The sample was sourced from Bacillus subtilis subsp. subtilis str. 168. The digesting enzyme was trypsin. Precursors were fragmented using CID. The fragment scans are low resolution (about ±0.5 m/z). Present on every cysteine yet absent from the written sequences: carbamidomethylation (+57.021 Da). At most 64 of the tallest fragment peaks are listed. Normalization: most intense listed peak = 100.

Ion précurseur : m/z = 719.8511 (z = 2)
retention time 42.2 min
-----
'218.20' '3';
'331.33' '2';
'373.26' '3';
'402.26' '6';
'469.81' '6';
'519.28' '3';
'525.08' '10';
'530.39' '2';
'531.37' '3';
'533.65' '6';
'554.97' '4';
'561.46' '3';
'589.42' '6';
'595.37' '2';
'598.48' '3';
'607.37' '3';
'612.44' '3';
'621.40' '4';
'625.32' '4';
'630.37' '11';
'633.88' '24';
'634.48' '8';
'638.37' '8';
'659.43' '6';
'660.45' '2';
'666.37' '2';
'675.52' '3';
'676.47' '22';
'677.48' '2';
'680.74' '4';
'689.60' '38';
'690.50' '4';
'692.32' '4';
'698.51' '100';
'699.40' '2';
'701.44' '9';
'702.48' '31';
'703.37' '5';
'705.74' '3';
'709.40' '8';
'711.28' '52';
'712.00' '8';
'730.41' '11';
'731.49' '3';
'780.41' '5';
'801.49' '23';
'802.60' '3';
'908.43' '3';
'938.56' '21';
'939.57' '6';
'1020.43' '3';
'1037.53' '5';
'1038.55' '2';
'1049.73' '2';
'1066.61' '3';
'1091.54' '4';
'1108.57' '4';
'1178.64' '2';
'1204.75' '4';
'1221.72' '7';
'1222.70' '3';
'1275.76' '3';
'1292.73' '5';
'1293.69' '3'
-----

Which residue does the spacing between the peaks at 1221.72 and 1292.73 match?
A residue mass of 71.04, that of alanine (A), matches the observed gap of 71.01.

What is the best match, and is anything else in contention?
[Carbamyl]-EAEQHAAQEALAK, 90%

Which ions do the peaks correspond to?
218.20 = y2 | 331.33 = y3 | 402.26 = y4 | 531.37 = y5 | 659.43 = y6 | 730.41 = y7 | 801.49 = y8 | 938.56 = y9 | 469.81 = y9 2+ | 1066.61 = y10 | 598.48 = y11 2+ | 633.88 = y12 2+ | 373.26 = b3 | 638.37 = b5 | 709.40 = b6 | 780.41 = b7 | 908.43 = b8 | 1037.53 = b9 | 1108.57 = b10 | 1221.72 = b11 | 1292.73 = b12 | 525.08 = y10-H2O 2+ | 1178.64 = y11-NH3 | 621.40 = b5-NH3 | 692.32 = b6-NH3 | 1020.43 = b9-NH3 | 1091.54 = b10-NH3 | 1275.76 = b12-NH3 | 711.28 = p-H2O 2+ | 660.45 = y6 isotope | 731.49 = y7 isotope | 802.60 = y8 isotope | 939.57 = y9 isotope | 1038.55 = b9 isotope | 1222.70 = b11 isotope | 1293.69 = b12 isotope

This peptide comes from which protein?
Ribonuclease 3 (rnc, P51833), residues 229 to 241.

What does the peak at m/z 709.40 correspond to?
What appears at m/z 709.40 is b6, namely the first 6 residues (EAEQHA), charge 1+.

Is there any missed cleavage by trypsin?
No.